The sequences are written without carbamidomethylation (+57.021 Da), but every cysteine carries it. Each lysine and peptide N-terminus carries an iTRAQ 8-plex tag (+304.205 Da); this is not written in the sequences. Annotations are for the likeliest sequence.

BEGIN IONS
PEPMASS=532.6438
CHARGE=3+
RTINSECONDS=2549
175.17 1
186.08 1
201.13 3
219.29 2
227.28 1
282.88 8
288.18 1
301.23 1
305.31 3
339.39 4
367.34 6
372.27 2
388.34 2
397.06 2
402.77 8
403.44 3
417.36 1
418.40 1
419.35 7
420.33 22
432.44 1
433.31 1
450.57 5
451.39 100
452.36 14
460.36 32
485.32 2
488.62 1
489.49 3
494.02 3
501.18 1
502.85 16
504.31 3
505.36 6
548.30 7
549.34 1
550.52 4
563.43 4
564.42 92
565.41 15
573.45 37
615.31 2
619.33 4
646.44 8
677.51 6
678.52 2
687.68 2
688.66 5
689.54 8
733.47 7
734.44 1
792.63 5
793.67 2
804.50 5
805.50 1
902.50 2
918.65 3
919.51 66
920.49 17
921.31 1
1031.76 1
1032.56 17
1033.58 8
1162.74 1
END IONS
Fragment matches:
| m/z | ion |
|---|---|
| 451.39 | y1 |
| 564.42 | y2 |
| 282.88 | y2 2+ |
| 677.51 | y3 |
| 339.39 | y3 2+ |
| 792.63 | y4 |
| 489.49 | y6 2+ |
| 419.35 | b1 |
| 548.30 | b2 |
| 619.33 | b3 |
| 733.47 | b4 |
| 367.34 | b4 2+ |
| 804.50 | b5 |
| 402.77 | b5 2+ |
| 919.51 | b6 |
| 460.36 | b6 2+ |
| 1032.56 | b7 |
| 573.45 | b8 2+ |
| 452.36 | y1 13C |
| 549.34 | b2 13C |
| 565.41 | y2 13C |
| 678.52 | y3 13C |
| 734.44 | b4 13C |
| 793.67 | y4 13C |
| 805.50 | b5 13C |
| 920.49 | b6 13C |
| 1033.58 | b7 13C |
What it could be:
1. NEANADILK, secure
PTMs: only the fixed ones; Chemical formula: C55[13C]14H118N18[15N]2O22; Error: -2.8 ppm; Bond coverage: 8 of 8; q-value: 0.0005

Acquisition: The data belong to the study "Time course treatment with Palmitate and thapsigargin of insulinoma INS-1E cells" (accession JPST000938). Species sampled: Rattus rattus. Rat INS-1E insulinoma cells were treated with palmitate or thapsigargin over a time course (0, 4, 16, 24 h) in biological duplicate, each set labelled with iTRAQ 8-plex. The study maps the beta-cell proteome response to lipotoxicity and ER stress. The sample: material: INS-1E insulinoma cells; strain: INS-1E. Cleaved with trypsin. Instrument: LTQ Orbitrap Velos; fragmentation: CID. Expect fragment mass errors of up to 0.5 m/z.